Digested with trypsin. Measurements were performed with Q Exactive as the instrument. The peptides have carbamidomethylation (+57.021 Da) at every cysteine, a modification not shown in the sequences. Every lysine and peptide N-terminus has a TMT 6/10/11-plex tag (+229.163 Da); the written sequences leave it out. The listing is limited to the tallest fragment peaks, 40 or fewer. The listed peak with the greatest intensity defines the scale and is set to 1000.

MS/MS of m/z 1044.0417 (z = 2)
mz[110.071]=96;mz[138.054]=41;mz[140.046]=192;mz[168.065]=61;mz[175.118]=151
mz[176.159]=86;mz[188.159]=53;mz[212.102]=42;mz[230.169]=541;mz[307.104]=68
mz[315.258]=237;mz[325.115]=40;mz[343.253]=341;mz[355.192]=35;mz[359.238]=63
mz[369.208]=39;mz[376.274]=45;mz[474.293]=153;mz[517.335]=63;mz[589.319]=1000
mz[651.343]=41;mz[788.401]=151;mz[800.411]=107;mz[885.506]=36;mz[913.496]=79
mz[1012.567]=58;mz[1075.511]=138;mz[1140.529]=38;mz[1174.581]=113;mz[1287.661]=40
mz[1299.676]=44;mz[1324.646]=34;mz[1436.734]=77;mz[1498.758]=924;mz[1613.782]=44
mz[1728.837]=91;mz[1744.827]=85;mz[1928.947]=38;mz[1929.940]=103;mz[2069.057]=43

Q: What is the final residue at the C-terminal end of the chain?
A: Arginine, R.

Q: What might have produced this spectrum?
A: IMDPNIVGTEHYEIAR
Certainty: 99%

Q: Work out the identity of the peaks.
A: 175.118 -> y1; 359.238 -> y3; 651.343 -> y5; 788.401 -> y6; 1075.511 -> y9; 1174.581 -> y10; 1287.661 -> y11; 1498.758 -> y13; 1613.782 -> y14; 1744.827 -> y15; 343.253 -> b1; 474.293 -> b2; 589.319 -> b3; 800.411 -> b5; 913.496 -> b6; 1012.567 -> b7; 1299.676 -> b10; 1436.734 -> b11; 1728.837 -> b13; 315.258 -> a1; 885.506 -> a6; 212.102 -> int(PN); 110.071 -> imm(H); 230.169 -> whole tag

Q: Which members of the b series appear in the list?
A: b1, b2, b3, b5, b6, b7, b10, b11 and b13.